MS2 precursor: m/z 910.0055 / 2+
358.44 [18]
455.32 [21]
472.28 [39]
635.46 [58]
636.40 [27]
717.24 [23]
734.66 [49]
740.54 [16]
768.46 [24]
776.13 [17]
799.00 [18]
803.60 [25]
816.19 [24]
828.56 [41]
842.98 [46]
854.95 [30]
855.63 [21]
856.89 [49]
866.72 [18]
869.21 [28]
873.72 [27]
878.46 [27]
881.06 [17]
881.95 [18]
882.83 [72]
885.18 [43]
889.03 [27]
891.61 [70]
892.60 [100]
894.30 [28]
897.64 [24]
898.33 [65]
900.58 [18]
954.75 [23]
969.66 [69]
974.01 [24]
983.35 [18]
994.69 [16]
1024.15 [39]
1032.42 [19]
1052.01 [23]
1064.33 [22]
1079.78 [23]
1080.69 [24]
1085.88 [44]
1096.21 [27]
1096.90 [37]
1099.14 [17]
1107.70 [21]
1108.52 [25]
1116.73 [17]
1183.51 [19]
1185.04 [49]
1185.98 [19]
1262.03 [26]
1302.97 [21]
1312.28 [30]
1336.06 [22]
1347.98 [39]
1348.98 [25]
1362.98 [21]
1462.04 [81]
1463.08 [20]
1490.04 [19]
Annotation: 358.44: y4 | 472.28: y5 +N | 635.46: y6 +Y | 734.66: y7 +V | 994.69: y9 +M[+15.9949]L | 1107.70: y10 +L | 1336.06: y12 +DL | 1085.88: b10 | 1185.04: b11 +V | 1347.98: b12 +Y | 1462.04: b13 +N | 954.75: b9-H2O | 636.40: y6 isotope | 1185.98: b11 isotope | 1348.98: b12 isotope | 1463.08: b13 isotope
Leading candidate: VALSIDLLM[+15.9949]LVYNPGGK (prob. 0.99)
PTMs: oxidation on M9; Calculated monoisotopic mass: 1817.9961 Da; Backbone bonds with an ion: 7 of 16; Precursor neutral mass: 1817.996 Da

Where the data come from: Sample source (organism): Selaginella moellendorffii. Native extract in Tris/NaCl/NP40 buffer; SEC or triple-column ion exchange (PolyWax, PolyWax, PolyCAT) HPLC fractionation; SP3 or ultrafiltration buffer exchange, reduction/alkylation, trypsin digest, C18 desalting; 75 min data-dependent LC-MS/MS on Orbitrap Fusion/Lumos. Sample details: run type: fraction series; material: green tissue; extract: native protein extract, size exclusion chromatography; fraction: SEC fraction 33. Protease for the digest: trypsin. These spectra were measured on Orbitrap Fusion Lumos. Fragment masses are of low resolution, good to about 0.5 m/z.